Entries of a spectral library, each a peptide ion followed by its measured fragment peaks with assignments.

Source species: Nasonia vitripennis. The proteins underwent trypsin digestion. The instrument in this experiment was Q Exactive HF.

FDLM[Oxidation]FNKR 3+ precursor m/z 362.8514
84.045	4	?
84.081	4	imm. K-NH3
86.097	16	imm. L/I
102.055	1	?
103.054	3	?
110.071	4	?
120.081	100	imm. F
128.107	3	?
129.102	5	?
130.086	2	?
140.070	3	?
143.117	4	?
147.112	4	?
155.081	12	?
168.065	2	?
173.128	3	?
175.118	16	y1
180.101	4	?
183.076	6	?
183.112	2	?
185.092	3	?
197.128	1	?
201.123	20	?
203.102	16	?
209.050	4	?
213.086	1	?
217.097	4	?
229.118	4	?
231.096	12	?
233.164	2	?
235.107	4	a2
249.123	2	?
251.046	3	?
254.149	3	?
263.103	2	b2
286.669	3	?
294.124	2	?
294.179	3	?
303.035	6	?
312.179	11	?
313.178	2	?
324.185	7	y5-CH4SO++
330.677	6	?
342.184	6	?
351.694	1	?
356.183	6	y5++
378.164	2	?
380.726	7	y6-CH4SO++
392.710	2	?
401.713	6	?
412.726	7	y6++
417.257	3	y3
425.260	11	?
438.239	12	y7-CH4SO++
470.240	7	y7++
564.324	13	y4
572.328	22	?
576.342	4	?
577.318	2	?
647.359	11	y5-CH4SO
701.370	5	?
711.360	6	y5
802.421	3	?
Confidence: 99%

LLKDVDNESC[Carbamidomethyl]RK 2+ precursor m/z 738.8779
110.072	5	?
129.092	4	?
129.102	83	y1-H2O
129.113	4	imm. R
147.112	5	y1
169.133	3	?
175.119	22	?
199.180	27	a2
214.823	5	?
226.118	5	?
227.175	8	b2
242.186	4	int(LK)
244.128	5	int(KD)
262.150	4	?
425.259	3	?
445.196	3	?
452.290	3	b4-H2O
458.225	10	int(KDVD)
470.297	26	b4
474.231	9	?
530.328	4	?
538.709	3	?
541.373	4	a5
544.281	3	?
550.276	11	y4
561.745	14	y9++
569.363	9	b5
608.272	4	?
616.792	7	y10-H2O++
617.281	14	y10-NH3++
625.792	100	y10++
665.259	3	?
665.836	3	?
674.336	3	?
674.830	10	?
679.313	3	y5
682.337	24	y11++
684.399	18	b6
687.419	3	?
688.283	4	?
688.774	17	?
705.887	4	?
721.367	16	?
729.876	16	p-H2O++
730.365	19	p-NH3++
777.329	8	?
778.334	11	?
780.319	9	?
793.359	39	y6
803.397	3	?
879.359	3	?
904.448	4	?
908.387	31	y7
927.477	3	b8
938.364	4	?
939.362	5	?
994.395	4	?
1004.515	9	?
1007.457	27	y8
1076.429	4	?
1105.463	4	y9-NH3
1122.481	64	y9
1250.575	27	y10
1501.360	3	?
Confidence: 99%

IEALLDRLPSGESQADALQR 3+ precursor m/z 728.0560
173.128	7	?
175.119	30	y1
186.086	6	?
201.123	20	?
215.139	56	a2
216.097	7	int(SQ)
217.135	7	?
226.119	7	?
242.149	28	int(LQ)
243.106	6	?
243.133	70	b2
244.133	13	?
247.107	20	?
262.139	15	?
265.117	60	?
275.101	13	?
293.112	47	?
314.170	41	b3
388.184	15	?
393.178	18	?
427.256	7	b4
487.298	30	y4
516.243	13	?
590.730	6	?
593.295	16	?
602.324	18	y5
653.340	39	?
664.305	22	?
673.361	40	y6
708.316	47	?
726.321	15	?
764.397	24	y14++
780.407	13	?
801.419	12	y7
807.391	34	?
808.382	14	?
821.904	24	y15++
853.524	6	?
870.439	6	y8-H2O
878.452	59	y16++
886.397	13	?
888.454	23	y8
895.431	6	?
910.440	7	?
921.434	62	?
923.427	14	?
924.564	9	?
925.544	7	?
934.993	28	y17++
935.495	36	y17++ isotope
970.512	100	y18++
978.408	7	?
1004.545	6	?
1026.515	7	y19-NH3++
1031.484	6	?
1032.467	38	?
1035.034	35	y19++
1049.484	36	?
1074.504	6	?
1162.568	31	?
1164.565	7	?
1216.622	19	?
1258.614	6	?
1294.690	7	b12
Confidence: 99%

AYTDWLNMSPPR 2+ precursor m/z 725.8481
101.071	12	?
110.071	25	?
120.081	67	?
129.102	78	?
130.065	18	?
130.086	18	?
136.076	100	imm. Y
147.112	43	?
157.133	16	?
159.091	59	imm. W
169.133	30	?
173.128	12	?
175.119	42	y1
183.149	18	?
185.164	32	?
197.128	39	?
199.180	19	?
201.123	16	?
207.113	68	a2
210.025	40	?
212.040	12	?
213.159	17	?
215.139	15	?
227.175	19	?
228.134	22	int(LN)
233.128	17	?
233.164	16	?
235.107	42	b2
240.134	12	?
260.196	20	?
261.123	18	?
272.173	67	y2
275.079	31	?
346.154	20	?
352.198	12	y3-NH3
360.194	20	?
369.224	70	y3
374.149	14	?
384.071	26	?
416.216	13	?
456.256	41	y4
562.291	17	?
570.150	24	?
587.293	33	y5
675.369	12	?
701.337	74	y6
745.892	40	?
746.391	44	?
814.423	68	y7
820.427	16	?
892.520	13	?
897.442	13	?
903.485	15	?
976.542	12	?
992.574	25	?
1000.504	42	y8
1021.555	13	?
1075.622	12	?
1089.551	14	?
1091.633	14	?
1115.533	33	y9
1116.521	15	?
1179.596	16	?
1216.577	32	y10
Confidence: 90%